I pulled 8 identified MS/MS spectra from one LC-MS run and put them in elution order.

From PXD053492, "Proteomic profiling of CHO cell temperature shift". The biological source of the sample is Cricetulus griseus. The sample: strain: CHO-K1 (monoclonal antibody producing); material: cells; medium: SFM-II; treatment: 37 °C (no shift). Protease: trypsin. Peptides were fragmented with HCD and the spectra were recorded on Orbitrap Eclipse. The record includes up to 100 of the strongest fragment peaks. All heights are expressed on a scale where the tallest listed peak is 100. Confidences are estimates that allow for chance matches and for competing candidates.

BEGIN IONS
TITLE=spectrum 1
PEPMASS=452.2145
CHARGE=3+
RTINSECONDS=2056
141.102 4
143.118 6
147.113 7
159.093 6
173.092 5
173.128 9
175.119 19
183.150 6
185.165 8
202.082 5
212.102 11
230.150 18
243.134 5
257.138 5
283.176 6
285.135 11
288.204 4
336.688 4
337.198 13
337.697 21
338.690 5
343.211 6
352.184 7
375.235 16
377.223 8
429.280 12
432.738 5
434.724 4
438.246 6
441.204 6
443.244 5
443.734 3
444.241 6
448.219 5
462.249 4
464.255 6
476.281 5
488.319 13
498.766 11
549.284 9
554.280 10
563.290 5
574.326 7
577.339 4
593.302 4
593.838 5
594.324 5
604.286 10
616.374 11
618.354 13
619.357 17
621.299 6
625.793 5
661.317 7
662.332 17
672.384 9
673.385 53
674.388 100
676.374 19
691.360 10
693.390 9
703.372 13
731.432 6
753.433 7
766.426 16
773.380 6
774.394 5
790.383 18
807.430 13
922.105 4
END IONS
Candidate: NDENEHQLSLR
Estimated probability: 99%
Cleavages seen: 8 of 10 | Observed mass: 1353.622 Da | Peptide ends: one end was not made by the enzyme
Ion assignments: 175.119 is y1; 202.082 is a2; 288.204 is y2; 375.235 is y3; 377.223 is y6^2+; 432.738 is y7-H2O^2+; 488.319 is y4; 498.766 is y8^2+; 554.280 is y9-H2O^2+; 563.290 is y9^2+; 616.374 is y5; 753.433 is y6

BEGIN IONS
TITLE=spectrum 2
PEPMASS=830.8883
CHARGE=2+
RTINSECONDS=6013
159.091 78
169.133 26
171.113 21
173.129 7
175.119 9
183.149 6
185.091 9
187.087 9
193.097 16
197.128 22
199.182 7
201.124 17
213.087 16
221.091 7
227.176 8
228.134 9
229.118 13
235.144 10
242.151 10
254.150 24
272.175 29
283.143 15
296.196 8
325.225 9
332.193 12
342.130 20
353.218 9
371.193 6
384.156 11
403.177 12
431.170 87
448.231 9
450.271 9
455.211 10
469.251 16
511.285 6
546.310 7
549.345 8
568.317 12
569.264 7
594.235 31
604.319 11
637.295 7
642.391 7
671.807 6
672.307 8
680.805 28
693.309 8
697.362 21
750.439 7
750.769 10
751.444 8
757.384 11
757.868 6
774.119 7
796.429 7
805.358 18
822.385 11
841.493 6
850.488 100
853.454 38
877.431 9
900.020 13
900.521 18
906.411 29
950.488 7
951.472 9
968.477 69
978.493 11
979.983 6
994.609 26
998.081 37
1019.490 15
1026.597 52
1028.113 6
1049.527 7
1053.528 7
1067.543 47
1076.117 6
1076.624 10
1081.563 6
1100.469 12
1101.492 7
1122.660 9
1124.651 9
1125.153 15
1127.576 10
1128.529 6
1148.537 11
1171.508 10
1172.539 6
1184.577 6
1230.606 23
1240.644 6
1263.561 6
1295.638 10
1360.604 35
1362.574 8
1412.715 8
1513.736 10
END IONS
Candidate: WLPDELTGNADSWR via the M+1 peak
Estimated probability: 95%
Cleavages seen: 8 of 13 | Observed mass: 1659.762 Da (M+1 peak)
Ion assignments: 159.091 is immonium W; 175.119 is y1; 272.175 is a2; 403.177 is y7^2+; 448.231 is y3; 671.807 is y12-H2O^2+; 672.307 is y12-NH3^2+; 680.805 is y12^2+; 805.358 is y7; 906.411 is y8; 1019.490 is y9; 1148.537 is y10; 1263.561 is y11; 1360.604 is y12

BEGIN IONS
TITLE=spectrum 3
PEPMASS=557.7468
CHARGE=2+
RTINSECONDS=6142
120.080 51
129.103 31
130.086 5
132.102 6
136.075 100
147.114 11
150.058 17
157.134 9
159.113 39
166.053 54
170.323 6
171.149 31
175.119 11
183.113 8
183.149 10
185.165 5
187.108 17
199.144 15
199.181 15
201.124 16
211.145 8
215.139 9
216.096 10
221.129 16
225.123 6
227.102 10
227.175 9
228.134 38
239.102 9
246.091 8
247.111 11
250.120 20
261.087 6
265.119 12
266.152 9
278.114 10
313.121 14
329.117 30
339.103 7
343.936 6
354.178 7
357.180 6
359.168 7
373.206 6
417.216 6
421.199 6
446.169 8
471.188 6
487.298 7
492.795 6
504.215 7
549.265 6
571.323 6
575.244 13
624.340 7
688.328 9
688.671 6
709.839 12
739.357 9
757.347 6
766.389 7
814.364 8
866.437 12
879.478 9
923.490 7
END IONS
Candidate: LNM(ox)EAINYM
Estimated probability: 85%
Cleavages seen: 6 of 8 | Observed mass: 1113.479 Da | Peptide ends: one end was not made by the enzyme
Ion assignments: 136.075 is immonium Y; 150.058 is y1; 228.134 is b2; 313.121 is y2; 504.215 is b4; 575.244 is b5; 688.328 is b6

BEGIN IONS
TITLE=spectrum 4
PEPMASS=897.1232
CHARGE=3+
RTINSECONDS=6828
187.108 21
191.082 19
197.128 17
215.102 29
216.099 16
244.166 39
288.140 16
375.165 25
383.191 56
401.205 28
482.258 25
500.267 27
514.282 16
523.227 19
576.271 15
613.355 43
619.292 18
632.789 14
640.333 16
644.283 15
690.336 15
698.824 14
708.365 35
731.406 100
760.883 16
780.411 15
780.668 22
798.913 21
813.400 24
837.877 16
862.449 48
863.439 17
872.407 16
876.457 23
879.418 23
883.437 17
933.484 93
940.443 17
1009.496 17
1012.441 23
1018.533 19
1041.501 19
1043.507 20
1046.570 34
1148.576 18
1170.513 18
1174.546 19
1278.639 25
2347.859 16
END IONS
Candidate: VDVSVINTEGLEGGGNTIAMPYNLPK via the M+1 peak
Estimated probability: 85%
Cleavages seen: 9 of 25 | Observed mass: 2688.348 Da (M+1 peak)
Ion assignments: 187.108 is a2; 215.102 is b2; 216.099 is int(NT); 244.166 is y2; 375.165 is int(PYN); 383.191 is b4-H2O; 401.205 is b4; 482.258 is b5-H2O; 500.267 is b5; 613.355 is b6; 731.406 is y6; 862.449 is y7; 933.484 is y8; 1046.570 is y9

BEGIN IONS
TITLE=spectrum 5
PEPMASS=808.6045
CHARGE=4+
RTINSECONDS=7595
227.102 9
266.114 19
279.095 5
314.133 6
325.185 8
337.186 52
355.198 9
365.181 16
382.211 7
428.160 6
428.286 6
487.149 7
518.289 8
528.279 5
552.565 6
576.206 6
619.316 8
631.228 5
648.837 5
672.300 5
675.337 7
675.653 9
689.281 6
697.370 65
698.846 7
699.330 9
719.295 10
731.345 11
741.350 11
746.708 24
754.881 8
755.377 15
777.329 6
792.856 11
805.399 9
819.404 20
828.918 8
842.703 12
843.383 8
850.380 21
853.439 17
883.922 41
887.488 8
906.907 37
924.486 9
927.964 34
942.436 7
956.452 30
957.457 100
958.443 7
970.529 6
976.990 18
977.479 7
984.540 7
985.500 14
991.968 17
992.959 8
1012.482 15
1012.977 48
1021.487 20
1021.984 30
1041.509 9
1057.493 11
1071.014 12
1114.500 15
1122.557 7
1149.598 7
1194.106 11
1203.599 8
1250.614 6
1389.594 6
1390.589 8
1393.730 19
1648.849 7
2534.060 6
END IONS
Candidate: EDMEALWENMAVIDCFASDHAPHTLEEK
Estimated probability: 90%
Cleavages seen: 13 of 27 | Observed mass: 3230.389 Da
Ion assignments: 487.149 is b4-H2O; 518.289 is y4; 576.206 is b5; 689.281 is b6; 741.350 is y13^2+; 792.856 is y14^2+; 850.380 is y15^2+; 853.439 is y7; 906.907 is y16^2+; 924.486 is y8; 956.452 is y17^2+; 991.968 is y18^2+; 1057.493 is y19^2+; 1114.500 is y20^2+

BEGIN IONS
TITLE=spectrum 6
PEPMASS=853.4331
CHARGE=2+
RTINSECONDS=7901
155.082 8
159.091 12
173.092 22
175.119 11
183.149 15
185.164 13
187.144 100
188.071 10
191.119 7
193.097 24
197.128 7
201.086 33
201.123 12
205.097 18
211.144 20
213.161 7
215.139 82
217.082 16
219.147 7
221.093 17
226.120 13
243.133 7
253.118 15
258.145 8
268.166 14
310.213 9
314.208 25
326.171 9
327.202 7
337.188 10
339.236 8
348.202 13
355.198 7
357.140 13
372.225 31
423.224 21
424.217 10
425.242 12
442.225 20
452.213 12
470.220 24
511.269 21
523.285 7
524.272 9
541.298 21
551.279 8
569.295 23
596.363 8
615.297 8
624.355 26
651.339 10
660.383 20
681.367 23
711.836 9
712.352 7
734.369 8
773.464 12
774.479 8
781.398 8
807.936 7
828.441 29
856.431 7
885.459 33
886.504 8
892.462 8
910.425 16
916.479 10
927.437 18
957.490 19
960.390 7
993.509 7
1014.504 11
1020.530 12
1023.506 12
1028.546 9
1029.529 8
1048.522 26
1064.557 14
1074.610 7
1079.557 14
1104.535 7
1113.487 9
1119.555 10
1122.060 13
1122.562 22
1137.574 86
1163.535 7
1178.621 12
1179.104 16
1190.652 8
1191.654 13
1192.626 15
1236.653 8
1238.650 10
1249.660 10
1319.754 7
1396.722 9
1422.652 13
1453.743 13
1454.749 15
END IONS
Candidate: DSGPLVPLHYLGFGYA
Estimated probability: 99%
Cleavages seen: 10 of 15 | Observed mass: 1704.852 Da | Peptide ends: one end was not made by the enzyme
Ion assignments: 253.118 is y2; 357.140 is b4; 452.213 is b5-H2O; 470.220 is b5; 541.298 is a6; 551.279 is b6-H2O; 569.295 is b6; 916.479 is b9; 927.437 is y8; 1079.557 is b10; 1137.574 is y10; 1192.626 is b11; 1236.653 is y11; 1249.660 is b12; 1396.722 is b13; 1453.743 is b14; 1454.749 is b14 M+1

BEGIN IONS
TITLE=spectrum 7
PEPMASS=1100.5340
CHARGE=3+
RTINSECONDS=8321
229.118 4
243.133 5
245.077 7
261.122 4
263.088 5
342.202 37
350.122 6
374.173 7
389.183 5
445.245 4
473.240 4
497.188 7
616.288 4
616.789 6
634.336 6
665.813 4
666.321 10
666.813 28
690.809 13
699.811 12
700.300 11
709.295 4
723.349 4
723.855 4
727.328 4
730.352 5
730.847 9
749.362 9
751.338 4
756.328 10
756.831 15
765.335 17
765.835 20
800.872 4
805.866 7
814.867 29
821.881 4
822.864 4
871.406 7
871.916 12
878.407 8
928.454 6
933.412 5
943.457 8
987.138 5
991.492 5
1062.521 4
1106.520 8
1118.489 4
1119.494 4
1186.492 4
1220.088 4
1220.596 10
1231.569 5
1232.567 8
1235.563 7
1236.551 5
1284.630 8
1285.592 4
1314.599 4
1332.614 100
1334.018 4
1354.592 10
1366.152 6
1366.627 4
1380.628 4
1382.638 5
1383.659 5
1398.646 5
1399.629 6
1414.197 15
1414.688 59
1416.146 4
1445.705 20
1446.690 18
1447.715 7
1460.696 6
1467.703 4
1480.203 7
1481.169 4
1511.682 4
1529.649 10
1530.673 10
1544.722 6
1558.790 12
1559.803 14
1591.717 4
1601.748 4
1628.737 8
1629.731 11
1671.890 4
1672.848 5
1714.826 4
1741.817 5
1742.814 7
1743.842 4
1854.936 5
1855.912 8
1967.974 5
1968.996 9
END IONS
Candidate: VLEMPYQGEELSMVILLPEDIEDESTGLK, carrying a sodium ion in place of a proton (+21.982 Da) at an undetermined site
Estimated probability: 90%
Observed mass: 3298.580 Da
Ion assignments: 342.202 is b3; 374.173 is int(LEM); 389.183 is int(PYQ); 445.245 is a4; 473.240 is b4; 634.336 is y6; 666.813 is y12^2+; 723.349 is y13^2+; 723.855 is y13^2+ M+1; 749.362 is y7; 878.407 is y8; 991.492 is y9; 1106.520 is y10; 1220.088 is y22^2+; 1220.596 is y22^2+ M+1; 1235.563 is y11; 1314.599 is y12-H2O; 1332.614 is y12; 1380.628 is b12-H2O; 1398.646 is b12; 1414.197 is y25^2+; 1445.705 is y13; 1511.682 is b13-H2O; 1529.649 is b13; 1558.790 is y14; 1559.803 is y14 M+1; 1628.737 is b14; 1629.731 is b14 M+1; 1671.890 is y15; 1741.817 is b15; 1742.814 is b15 M+1; 1967.974 is b17

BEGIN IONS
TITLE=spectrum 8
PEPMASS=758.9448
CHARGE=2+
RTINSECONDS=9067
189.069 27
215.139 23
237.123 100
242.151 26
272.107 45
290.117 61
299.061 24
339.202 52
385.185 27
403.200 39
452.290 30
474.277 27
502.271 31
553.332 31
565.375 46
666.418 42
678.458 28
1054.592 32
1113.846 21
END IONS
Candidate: GMTLVTPLQLLLFA
Estimated probability: 90%
Cleavages seen: 6 of 13 | Observed mass: 1515.875 Da | Peptide ends: one end was not made by the enzyme
Ion assignments: 189.069 is b2; 215.139 is int(TL); 237.123 is y2; 242.151 is int(LQ); 272.107 is b3-H2O; 290.117 is b3; 339.202 is int(PLQ); 385.185 is b4-H2O; 403.200 is b4; 474.277 is a5; 502.271 is b5; 678.458 is int(PLQLLL); 1054.592 is b10